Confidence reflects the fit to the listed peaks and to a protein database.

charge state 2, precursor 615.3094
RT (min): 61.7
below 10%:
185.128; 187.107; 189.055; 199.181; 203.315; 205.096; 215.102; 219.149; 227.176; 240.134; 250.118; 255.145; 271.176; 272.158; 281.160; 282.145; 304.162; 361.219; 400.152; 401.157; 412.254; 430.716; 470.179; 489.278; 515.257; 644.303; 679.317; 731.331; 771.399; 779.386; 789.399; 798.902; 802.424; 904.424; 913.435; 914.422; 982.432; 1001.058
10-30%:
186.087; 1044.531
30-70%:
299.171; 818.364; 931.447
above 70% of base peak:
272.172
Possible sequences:
1. NALLSSEQDPR, probability 99%
Modifications: none | Calculated monoisotopic mass: 1228.6048 Da | Precursor error: -0.4 ppm | Intensity explained: 83% | Backbone bonds with an ion: 7 of 10 | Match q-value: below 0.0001 | From protein: DNA replication and repair protein RecF (recF, Q8KA81) | Taxon: Chlorobaculum tepidum | Order taken from the database: N1-A2, Q8-D9, P10-R11
Peak annotations:
| m/z | ion |
|---|---|
| 272.172 | y2 |
| 818.364 | y7 |
| 931.447 | y8 |
| 299.171 | b3 |
| 186.087 | b2 |
| 1044.531 | y9 |
| 731.331 | y6 |
| 271.176 | a3 |
| 282.145 | b3-NH3 |
| 199.181 | internal LL-CO |
| 255.145 | y2-NH3 |
| 281.160 | b3-H2O |
| 185.128 | internal AL |
| 227.176 | internal LL |
| 412.254 | b4 |
| 515.257 | y4 |
| 913.435 | y8-H2O |
| 914.422 | y8-NH3 |
| 644.303 | y5 |

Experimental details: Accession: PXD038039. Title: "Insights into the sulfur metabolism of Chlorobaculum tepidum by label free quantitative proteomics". Derived from Chlorobaculum tepidum TLS. Sample conditions: material: whole cell lysate; time: 20 hours post incubation. Digestion protease: trypsin. Fragmentation was done with HCD.